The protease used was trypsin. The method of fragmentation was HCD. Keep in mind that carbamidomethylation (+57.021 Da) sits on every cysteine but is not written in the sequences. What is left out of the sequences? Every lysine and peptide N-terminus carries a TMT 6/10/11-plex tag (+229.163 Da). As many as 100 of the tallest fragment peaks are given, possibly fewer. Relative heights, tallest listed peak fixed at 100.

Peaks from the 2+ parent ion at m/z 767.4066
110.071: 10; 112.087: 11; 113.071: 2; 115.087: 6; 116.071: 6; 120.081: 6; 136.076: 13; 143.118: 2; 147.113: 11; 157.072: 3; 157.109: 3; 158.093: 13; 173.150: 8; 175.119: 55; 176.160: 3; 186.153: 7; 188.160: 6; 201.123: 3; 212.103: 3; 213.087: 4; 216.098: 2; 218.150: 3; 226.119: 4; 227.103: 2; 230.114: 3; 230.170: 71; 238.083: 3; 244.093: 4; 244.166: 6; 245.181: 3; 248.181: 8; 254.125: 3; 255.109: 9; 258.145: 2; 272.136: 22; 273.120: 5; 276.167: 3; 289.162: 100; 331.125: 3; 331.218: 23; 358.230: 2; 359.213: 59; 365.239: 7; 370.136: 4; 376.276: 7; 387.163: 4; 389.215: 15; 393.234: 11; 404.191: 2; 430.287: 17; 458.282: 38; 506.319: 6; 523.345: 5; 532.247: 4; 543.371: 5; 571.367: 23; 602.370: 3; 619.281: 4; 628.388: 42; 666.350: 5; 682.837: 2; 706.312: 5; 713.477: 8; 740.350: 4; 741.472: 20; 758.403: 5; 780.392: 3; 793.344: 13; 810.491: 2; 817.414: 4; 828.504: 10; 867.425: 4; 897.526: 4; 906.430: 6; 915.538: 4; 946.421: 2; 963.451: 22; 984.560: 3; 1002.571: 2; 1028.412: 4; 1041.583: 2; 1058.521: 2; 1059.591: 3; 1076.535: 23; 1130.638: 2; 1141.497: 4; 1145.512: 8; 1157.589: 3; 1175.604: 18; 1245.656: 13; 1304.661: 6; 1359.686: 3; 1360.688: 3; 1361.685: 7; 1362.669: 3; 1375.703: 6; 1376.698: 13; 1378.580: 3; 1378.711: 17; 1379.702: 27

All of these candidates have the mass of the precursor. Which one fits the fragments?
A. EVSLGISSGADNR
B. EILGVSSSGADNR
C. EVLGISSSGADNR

The answer is EVLGISSSGADNR, option C. Matched b and y ions per candidate: 17 for A, 17 for B and 22 for C.

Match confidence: very high, 99%
Peak labels:
ion	m/z
y2	289.162
whole tag	230.170
b1	359.213
y1	175.119
b4	628.388
b2	458.282
y11	1076.535
a1	331.218
b3	571.367
y2-NH3	272.136
y10	963.451
b5	741.472
y12	1175.604
a2	430.287
y1-NH3	158.093
b11	1245.656
y8	793.344
immonium R-NH3	112.087
b6	828.504
a5	713.477
y9	906.430
y7	706.312
precursor-H2O 2+	758.403
a3	543.371
b7-H2O	897.526
b7	915.538
int. GAD	244.093
y6	619.281
y3-NH3	387.163
y5	532.247
b9	1059.591
int. SGAD	331.125
int. IS	201.123
b12 isotope	1360.688
y12-H2O	1157.589
y1-H2O	157.109
b8-H2O	984.560
b12	1359.686
int. SGA	216.098
b6-H2O	810.491
b8	1002.571
int. GIS	258.145
y11-H2O	1058.521
y10-NH3	946.421
b9-H2O	1041.583
y3	404.191